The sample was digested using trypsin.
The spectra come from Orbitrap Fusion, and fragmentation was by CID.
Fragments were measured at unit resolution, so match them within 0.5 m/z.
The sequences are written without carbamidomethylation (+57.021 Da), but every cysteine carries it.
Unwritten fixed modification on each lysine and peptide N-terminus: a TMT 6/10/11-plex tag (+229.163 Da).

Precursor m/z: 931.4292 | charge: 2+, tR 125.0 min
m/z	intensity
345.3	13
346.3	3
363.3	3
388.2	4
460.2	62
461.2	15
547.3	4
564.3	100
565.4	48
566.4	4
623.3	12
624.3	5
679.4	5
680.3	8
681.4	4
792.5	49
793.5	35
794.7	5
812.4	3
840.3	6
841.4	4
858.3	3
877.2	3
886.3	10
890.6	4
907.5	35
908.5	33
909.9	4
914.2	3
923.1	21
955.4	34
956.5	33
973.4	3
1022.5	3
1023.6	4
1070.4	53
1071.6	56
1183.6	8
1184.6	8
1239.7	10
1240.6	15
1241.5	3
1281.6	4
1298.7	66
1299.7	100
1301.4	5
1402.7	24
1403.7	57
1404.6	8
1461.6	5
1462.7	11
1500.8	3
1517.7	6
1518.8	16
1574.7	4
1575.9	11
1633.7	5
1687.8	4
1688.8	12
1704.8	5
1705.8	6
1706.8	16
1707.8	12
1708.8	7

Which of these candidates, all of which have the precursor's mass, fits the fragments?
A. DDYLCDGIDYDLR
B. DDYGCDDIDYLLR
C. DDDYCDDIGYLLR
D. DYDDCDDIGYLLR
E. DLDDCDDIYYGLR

The answer is B, DDYGCDDIDYLLR. b and y ion matches: 11 for A, 20 for B, 10 for C, 10 for D and 5 for E.

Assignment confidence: very high
Identified fragments: 564.3 [y4], 1298.7 [b9], 460.2 [b2], 1070.4 [b7], 792.5 [y6], 565.4 [y4 isotope], 907.5 [y7], 955.4 [b6], 1402.7 [y11], 461.2 [b2 isotope], 345.3 [b1], 623.3 [b3], 1239.7 [y10], 680.3 [b4], 1183.6 [b8], 1517.7 [y12], 840.3 [b5], 679.4 [y5], 1461.6 [b10], 624.3 [b3 isotope], 1687.8 [b12], 681.4 [b4 isotope], 547.3 [y4-NH3], 1574.7 [b11], 841.4 [b5 isotope], 812.4 [a5], 1022.5 [y8]